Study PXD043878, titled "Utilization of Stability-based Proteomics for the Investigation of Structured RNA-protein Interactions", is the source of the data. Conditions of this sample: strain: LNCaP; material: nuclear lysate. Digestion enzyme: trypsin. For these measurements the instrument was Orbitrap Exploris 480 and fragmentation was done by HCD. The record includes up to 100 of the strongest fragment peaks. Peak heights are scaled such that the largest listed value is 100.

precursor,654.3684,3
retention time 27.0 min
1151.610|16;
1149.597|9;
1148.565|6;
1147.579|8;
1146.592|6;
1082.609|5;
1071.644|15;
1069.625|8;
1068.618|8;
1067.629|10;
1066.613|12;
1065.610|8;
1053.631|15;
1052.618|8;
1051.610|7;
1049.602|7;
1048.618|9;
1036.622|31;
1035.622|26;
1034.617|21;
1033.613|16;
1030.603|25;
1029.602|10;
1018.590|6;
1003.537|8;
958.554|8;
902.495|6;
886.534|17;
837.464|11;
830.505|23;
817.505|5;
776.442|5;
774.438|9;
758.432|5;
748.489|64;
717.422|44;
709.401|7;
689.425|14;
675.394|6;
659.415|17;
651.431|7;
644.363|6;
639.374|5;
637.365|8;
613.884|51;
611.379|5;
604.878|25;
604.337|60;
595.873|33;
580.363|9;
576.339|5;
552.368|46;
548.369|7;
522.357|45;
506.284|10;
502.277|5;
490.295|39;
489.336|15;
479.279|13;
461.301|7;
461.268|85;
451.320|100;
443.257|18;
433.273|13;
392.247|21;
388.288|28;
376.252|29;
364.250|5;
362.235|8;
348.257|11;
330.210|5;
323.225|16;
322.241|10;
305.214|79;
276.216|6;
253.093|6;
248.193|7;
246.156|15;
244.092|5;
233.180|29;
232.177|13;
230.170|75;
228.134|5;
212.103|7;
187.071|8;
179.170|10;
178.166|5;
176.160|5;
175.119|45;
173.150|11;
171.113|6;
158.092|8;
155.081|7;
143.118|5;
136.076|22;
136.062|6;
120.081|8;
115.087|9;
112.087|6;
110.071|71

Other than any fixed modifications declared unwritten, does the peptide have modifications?
Yes, it is modified: a TMTpro tag on the N-terminus and a TMTpro tag on K12.

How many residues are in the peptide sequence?
It contains 12 residues.

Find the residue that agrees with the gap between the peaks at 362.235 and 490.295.
Peak-to-peak difference 128.060; matches glutamine (Q), residue mass 128.059.

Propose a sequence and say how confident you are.
(+304.21)-GQNLLQTQDHAK(+304.21), high, 99%

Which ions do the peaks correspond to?
* 451.32 = y1
* 522.36 = y2
* 659.42 = y3
* 330.21 = y3(2+)
* 774.44 = y4
* 902.50 = y5
* 1003.54 = y6
* 502.28 = y6(2+)
* 362.24 = b1
* 490.30 = b2
* 604.34 = b3
* 717.42 = b4
* 830.51 = b5
* 958.55 = b6
* 576.34 = a3
* 689.43 = a4
* 110.07 = imm(H)
* 305.21 = intact tag

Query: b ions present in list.
b1, b2, b3, b4, b5 and b6.

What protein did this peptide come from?
Proliferation marker protein Ki-67 (MKI67, P46013), residues 982 to 993.

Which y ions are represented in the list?
y1, y2, y3, y4, y5 and y6.